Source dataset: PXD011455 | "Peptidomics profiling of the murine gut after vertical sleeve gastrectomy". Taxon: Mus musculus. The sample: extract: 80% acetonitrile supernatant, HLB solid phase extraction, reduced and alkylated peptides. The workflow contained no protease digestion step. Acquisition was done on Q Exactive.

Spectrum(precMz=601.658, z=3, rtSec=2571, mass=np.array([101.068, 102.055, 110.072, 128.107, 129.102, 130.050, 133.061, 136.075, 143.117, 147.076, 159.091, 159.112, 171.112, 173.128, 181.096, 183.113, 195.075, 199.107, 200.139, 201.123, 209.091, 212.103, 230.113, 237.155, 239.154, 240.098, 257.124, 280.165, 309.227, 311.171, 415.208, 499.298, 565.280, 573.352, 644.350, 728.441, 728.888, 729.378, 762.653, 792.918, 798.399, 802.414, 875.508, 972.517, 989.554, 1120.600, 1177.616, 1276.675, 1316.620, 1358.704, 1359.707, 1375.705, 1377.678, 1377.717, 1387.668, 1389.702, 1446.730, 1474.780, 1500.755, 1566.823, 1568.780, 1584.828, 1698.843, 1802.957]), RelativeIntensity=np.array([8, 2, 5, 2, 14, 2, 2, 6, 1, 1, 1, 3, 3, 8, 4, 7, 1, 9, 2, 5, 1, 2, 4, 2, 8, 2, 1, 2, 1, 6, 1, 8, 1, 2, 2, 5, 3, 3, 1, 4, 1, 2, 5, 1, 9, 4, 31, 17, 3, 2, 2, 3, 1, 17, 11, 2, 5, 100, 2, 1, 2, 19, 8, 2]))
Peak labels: 499.30: y5+ | 728.44: y7+ | 875.51: y8+ | 989.55: y9+ | 1120.60: y10+ | 1177.62: y11+ | 1276.68: y12+ | 1377.72: y13+ | 1474.78: y14+ | 201.12: b2+ | 171.11: y2-H2O+ | 972.52: y9-NH3+ | 1359.71: y13-H2O+ | 728.89: y14-H2O++ | 729.38: y14-NH3++ | 1584.83: y15-H2O+ | 792.92: y15-H2O++ | 183.11: b2-H2O+ | 311.17: b3-H2O+ | 173.13: a2+ | 1802.96: p+ | 181.10: internal PT-H2O | 199.11: internal PT | 212.10: internal TQ-H2O | 230.11: internal TQ
Rank 1: VTQPTVGMNFKTPRGAV
Chance of being right: 0.99
Modifications: none
Monoisotopic mass: 1801.9509 Da
Explained intensity: 70%
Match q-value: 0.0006
Organism: Mus musculus
Residues the ladder does not order: V1-T2, K11-T12, P13-V17